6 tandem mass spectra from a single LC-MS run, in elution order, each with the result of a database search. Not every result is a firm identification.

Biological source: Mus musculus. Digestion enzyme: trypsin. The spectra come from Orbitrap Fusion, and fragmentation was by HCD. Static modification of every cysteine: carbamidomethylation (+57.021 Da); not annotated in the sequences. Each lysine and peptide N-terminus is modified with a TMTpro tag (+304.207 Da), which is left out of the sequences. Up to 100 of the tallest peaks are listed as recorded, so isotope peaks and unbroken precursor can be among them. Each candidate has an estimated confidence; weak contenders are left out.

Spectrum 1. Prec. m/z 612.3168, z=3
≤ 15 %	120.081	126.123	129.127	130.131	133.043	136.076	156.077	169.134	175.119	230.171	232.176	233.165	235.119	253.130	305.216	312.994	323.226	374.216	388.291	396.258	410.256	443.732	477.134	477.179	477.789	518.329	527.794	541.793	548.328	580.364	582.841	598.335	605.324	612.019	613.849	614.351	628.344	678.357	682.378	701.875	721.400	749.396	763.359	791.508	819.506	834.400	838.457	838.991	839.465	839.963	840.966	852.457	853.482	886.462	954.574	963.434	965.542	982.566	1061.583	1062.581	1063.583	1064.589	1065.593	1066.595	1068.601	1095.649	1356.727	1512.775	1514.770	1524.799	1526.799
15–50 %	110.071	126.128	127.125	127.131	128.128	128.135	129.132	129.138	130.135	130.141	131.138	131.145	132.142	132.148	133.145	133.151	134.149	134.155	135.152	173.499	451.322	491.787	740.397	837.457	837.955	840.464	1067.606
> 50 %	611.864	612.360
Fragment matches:
m/z 156.077: y1 +H
m/z 253.130: y2 +P
m/z 518.329: b3 +AAA
m/z 678.357: b4 +C
m/z 749.396: b5 +A
m/z 886.462: b6 +H
m/z 443.732: b6++
m/z 541.793: b8++ +PV
m/z 598.335: b9++ +L
m/z 235.119: y2-H2O
m/z 721.400: a5
m/z 110.071: imm H
m/z 133.043: imm C(cam)
m/z 305.216: whole tag
m/z 126.123: tag reporter
m/z 126.128: tag reporter
m/z 127.125: tag reporter
m/z 127.131: tag reporter
m/z 128.128: tag reporter
m/z 128.135: tag reporter
m/z 129.127: tag reporter
m/z 129.132: tag reporter
m/z 129.138: tag reporter
m/z 130.131: tag reporter
m/z 130.135: tag reporter
m/z 130.141: tag reporter
m/z 131.138: tag reporter
m/z 131.145: tag reporter
m/z 132.142: tag reporter
m/z 132.148: tag reporter
m/z 133.145: tag reporter
m/z 133.151: tag reporter
m/z 134.149: tag reporter
m/z 134.155: tag reporter
m/z 135.152: tag reporter
Putative peptide: AAACAHPVLCVQPH
Reliability: fairly confident
Runners-up: nothing close
Precursor error: -0.9 ppm; Matched intensity: 50%; Cleavages seen: 8 of 13; Source protein: Nuclear factor 1 C-type (Nfic, P70255); Position in protein: 154-167

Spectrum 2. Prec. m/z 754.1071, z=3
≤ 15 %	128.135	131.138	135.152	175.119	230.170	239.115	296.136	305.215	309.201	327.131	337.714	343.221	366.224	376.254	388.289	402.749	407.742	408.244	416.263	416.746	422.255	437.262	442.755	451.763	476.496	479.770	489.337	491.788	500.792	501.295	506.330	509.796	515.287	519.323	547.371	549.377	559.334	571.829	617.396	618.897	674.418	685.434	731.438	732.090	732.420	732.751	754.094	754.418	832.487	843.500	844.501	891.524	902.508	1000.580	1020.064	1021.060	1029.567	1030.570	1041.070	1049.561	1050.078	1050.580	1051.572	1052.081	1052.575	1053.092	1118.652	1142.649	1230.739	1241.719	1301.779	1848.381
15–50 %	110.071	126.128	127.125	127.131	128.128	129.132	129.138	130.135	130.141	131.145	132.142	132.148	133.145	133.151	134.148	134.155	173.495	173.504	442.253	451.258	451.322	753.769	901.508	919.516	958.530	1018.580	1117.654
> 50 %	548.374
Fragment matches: nothing assigned
Putative peptide: unknown

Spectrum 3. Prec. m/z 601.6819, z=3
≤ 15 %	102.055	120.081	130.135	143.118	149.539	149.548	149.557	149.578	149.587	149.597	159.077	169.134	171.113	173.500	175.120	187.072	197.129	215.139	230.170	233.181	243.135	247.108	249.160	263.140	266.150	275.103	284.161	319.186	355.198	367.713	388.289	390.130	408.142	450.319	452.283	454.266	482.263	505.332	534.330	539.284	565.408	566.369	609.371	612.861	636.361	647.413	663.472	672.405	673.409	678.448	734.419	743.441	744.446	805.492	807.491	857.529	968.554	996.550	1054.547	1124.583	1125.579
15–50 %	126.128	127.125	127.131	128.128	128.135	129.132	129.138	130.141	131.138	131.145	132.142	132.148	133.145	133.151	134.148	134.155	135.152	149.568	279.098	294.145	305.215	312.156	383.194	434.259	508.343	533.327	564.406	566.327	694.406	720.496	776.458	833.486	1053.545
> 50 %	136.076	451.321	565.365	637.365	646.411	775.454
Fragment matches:
m/z 451.321: y1 +K
m/z 565.365: y2 +N
m/z 694.406: y3 +E
m/z 807.491: y4 +L
m/z 452.283: b1 +F
m/z 566.327: b2 +N
m/z 637.365: b3 +A
m/z 734.419: b4 +P
m/z 833.486: b5 +V
m/z 996.550: b6 +Y
m/z 609.371: a3
m/z 805.492: a5
m/z 968.554: a6
m/z 102.055: imm E
m/z 120.081: imm F
m/z 136.076: imm Y
m/z 305.215: whole tag
m/z 126.128: tag reporter
m/z 127.125: tag reporter
m/z 127.131: tag reporter
m/z 128.128: tag reporter
m/z 128.135: tag reporter
m/z 129.132: tag reporter
m/z 129.138: tag reporter
m/z 130.135: tag reporter
m/z 130.141: tag reporter
m/z 131.138: tag reporter
m/z 131.145: tag reporter
m/z 132.142: tag reporter
m/z 132.148: tag reporter
m/z 133.145: tag reporter
m/z 133.151: tag reporter
m/z 134.148: tag reporter
m/z 134.155: tag reporter
m/z 135.152: tag reporter
m/z 566.369: y2 iso1
Putative peptide: FNAPVYLENK
Reliability: confident
Runners-up: nothing close
Precursor error: +0.8 ppm; Matched intensity: 51%; Cleavages seen: 9 of 9; Source protein: H/ACA ribonucleoprotein complex subunit 1 (Gar1, Q9CY66); Position in protein: 109-118

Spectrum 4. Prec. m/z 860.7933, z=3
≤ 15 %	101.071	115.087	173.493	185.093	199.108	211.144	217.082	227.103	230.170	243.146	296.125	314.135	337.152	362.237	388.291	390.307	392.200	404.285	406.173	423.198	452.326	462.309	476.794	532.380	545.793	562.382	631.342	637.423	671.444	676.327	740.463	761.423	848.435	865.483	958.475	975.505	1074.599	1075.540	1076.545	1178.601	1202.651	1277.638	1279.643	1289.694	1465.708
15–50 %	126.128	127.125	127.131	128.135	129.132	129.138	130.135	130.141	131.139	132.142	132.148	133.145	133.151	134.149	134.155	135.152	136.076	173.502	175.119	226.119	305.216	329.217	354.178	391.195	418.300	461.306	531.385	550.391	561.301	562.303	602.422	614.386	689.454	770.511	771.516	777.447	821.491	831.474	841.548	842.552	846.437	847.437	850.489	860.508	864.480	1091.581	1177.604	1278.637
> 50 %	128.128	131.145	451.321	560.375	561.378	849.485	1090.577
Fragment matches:
m/z 451.321: y1 +K
m/z 614.386: y2 +Y
m/z 777.447: y3 +Y
m/z 864.480: y4 +S
m/z 1090.577: y6 +PE
m/z 545.793: y6++
m/z 1177.604: y7 +S
m/z 418.300: b1 +I
m/z 531.385: b2 +L
m/z 602.422: b3 +A
m/z 689.454: b4 +S
m/z 849.485: b5 +C
m/z 1074.599: b7 +PQ
m/z 1202.651: b8 +Q
m/z 1289.694: b9 +S
m/z 975.505: y5-H2O
m/z 671.444: b4-H2O
m/z 831.474: b5-H2O
m/z 390.307: a1
m/z 821.491: a5
m/z 296.125: int(SPE-H2O)
m/z 314.135: int(SPE)
m/z 354.178: int(PQQ)
m/z 101.071: imm Q
m/z 136.076: imm Y
m/z 305.216: whole tag
m/z 126.128: tag reporter
m/z 127.125: tag reporter
m/z 127.131: tag reporter
m/z 128.128: tag reporter
m/z 128.135: tag reporter
m/z 129.132: tag reporter
m/z 129.138: tag reporter
m/z 130.135: tag reporter
m/z 130.141: tag reporter
m/z 131.139: tag reporter
m/z 131.145: tag reporter
m/z 132.142: tag reporter
m/z 132.148: tag reporter
m/z 133.145: tag reporter
m/z 133.151: tag reporter
m/z 134.149: tag reporter
m/z 134.155: tag reporter
m/z 135.152: tag reporter
m/z 452.326: y1 iso1
m/z 850.489: b5 iso1
m/z 865.483: y4 iso1
m/z 1091.581: y6 iso1
m/z 1178.601: y7 iso1
Putative peptide: ILASCPQQSLSPESYYK picked at isotope +1
Reliability: confident
Runners-up: nothing close
Matched intensity: 61%; Cleavages seen: 14 of 16; Source protein: Transport and Golgi organization protein 6 homolog (Tango6, Q8C3S2); Position in protein: 361-377

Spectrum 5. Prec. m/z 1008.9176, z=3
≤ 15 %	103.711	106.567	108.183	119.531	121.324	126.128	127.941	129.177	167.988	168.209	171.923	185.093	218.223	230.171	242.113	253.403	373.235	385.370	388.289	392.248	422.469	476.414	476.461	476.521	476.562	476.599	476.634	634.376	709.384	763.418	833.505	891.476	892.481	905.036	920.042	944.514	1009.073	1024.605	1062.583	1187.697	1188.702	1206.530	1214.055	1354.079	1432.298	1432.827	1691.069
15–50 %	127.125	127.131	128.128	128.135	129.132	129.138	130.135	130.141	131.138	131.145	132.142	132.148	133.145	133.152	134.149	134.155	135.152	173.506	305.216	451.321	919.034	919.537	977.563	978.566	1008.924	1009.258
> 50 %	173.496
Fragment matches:
m/z 451.321: y1 +K
m/z 977.563: y6
m/z 1187.697: y8 +PI
m/z 392.248: b1 +S
m/z 634.376: b3 +IE
m/z 763.418: b4 +E
m/z 891.476: b5 +Q
m/z 919.034: b11++
m/z 305.216: whole tag
m/z 126.128: tag reporter
m/z 127.125: tag reporter
m/z 127.131: tag reporter
m/z 128.128: tag reporter
m/z 128.135: tag reporter
m/z 129.132: tag reporter
m/z 129.138: tag reporter
m/z 130.135: tag reporter
m/z 130.141: tag reporter
m/z 131.138: tag reporter
m/z 131.145: tag reporter
m/z 132.142: tag reporter
m/z 132.148: tag reporter
m/z 133.145: tag reporter
m/z 133.152: tag reporter
m/z 134.149: tag reporter
m/z 134.155: tag reporter
m/z 135.152: tag reporter
m/z 892.481: b5 iso1
m/z 919.537: b11++ iso1
m/z 920.042: b11++ iso2
m/z 978.566: y6 iso1
m/z 1188.702: y8 iso1
Putative peptide: SIEEQLGTEIKPIPSNIDK picked at isotope +1
Reliability: fairly confident
Runners-up: nothing close
Matched intensity: 61%; Cleavages seen: 7 of 18; Source protein: Probable ATP-dependent RNA helicase DDX6 (Ddx6, P54823); Position in protein: 448-466

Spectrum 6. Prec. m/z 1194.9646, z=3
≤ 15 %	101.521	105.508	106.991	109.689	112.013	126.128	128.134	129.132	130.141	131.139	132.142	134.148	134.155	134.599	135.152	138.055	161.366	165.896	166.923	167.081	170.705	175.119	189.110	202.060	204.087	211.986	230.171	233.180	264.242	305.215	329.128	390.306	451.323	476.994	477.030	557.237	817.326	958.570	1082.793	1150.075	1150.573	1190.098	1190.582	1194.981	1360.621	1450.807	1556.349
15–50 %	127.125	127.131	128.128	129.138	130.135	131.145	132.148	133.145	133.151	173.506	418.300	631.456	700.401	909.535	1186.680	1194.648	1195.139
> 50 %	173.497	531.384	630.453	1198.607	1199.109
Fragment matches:
m/z 175.119: y1 +R
m/z 700.401: y6
m/z 1450.807: y10
m/z 1150.075: y17++
m/z 1198.607: y18++ +P
m/z 418.300: b1 +L
m/z 531.384: b2 +L
m/z 630.453: b3 +V
m/z 958.570: b6 +PCA
m/z 1186.680: b8 +LD
m/z 1190.098: y18-NH3++
m/z 390.306: a1
m/z 329.128: int(PCA)
m/z 557.237: int(PCALD)
m/z 305.215: whole tag
m/z 126.128: tag reporter
m/z 127.125: tag reporter
m/z 127.131: tag reporter
m/z 128.128: tag reporter
m/z 128.134: tag reporter
m/z 129.132: tag reporter
m/z 129.138: tag reporter
m/z 130.135: tag reporter
m/z 130.141: tag reporter
m/z 131.139: tag reporter
m/z 131.145: tag reporter
m/z 132.142: tag reporter
m/z 132.148: tag reporter
m/z 133.145: tag reporter
m/z 133.151: tag reporter
m/z 134.148: tag reporter
m/z 134.155: tag reporter
m/z 135.152: tag reporter
m/z 631.456: b3 iso1
m/z 1150.573: y17++ iso1
m/z 1199.109: y18++ iso1
Putative peptide: LLVPCALDPPNTNCYVCASKPEVTVR picked at isotope +1
Reliability: fairly confident
Runners-up: nothing close
Matched intensity: 70%; Cleavages seen: 9 of 25; Source protein: SUMO-activating enzyme subunit 2 (Uba2, Q9Z1F9); Position in protein: 426-451